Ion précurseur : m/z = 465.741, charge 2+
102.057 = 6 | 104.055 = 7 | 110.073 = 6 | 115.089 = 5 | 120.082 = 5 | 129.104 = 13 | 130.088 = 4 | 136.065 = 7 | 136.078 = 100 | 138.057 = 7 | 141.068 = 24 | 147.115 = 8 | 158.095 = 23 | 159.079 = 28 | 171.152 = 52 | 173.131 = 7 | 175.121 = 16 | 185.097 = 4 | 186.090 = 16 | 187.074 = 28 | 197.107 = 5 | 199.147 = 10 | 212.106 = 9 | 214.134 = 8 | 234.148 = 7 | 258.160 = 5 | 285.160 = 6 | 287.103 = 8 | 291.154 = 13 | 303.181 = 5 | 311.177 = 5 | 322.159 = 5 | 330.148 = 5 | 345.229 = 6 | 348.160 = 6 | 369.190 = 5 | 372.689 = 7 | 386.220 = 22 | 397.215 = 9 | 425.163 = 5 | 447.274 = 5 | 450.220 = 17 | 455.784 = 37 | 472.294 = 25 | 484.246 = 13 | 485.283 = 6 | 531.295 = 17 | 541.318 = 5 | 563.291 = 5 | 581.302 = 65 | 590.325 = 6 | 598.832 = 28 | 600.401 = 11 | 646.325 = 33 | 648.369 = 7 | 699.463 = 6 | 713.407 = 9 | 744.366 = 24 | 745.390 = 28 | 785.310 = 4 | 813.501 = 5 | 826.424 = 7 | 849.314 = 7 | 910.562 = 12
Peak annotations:
- y(1), 175.121
- y(3), 345.229
- y(5), 531.295
- y(6), 646.325
- y(7), 745.390
- b(2), 186.090
- b(3), 285.160
- a(2), 158.095
- immonium E, 102.057
Candidate sequences:
1. NAVDGEGIR: 0.99
Monoisotopic mass: 929.4567 Da
Share of listed intensity explained: 17%
Bonds covered: 5 of 8
Organism: Brochothrix thermosphacta
Specificity: one end was not made by the enzyme

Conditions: Experimental condition: material: bacterial cells; medium: meat simulation medium; time: exponential growth phase. The peptides come from proteins digested with trypsin. Data were collected with HCD fragmentation on Q Exactive HF-X.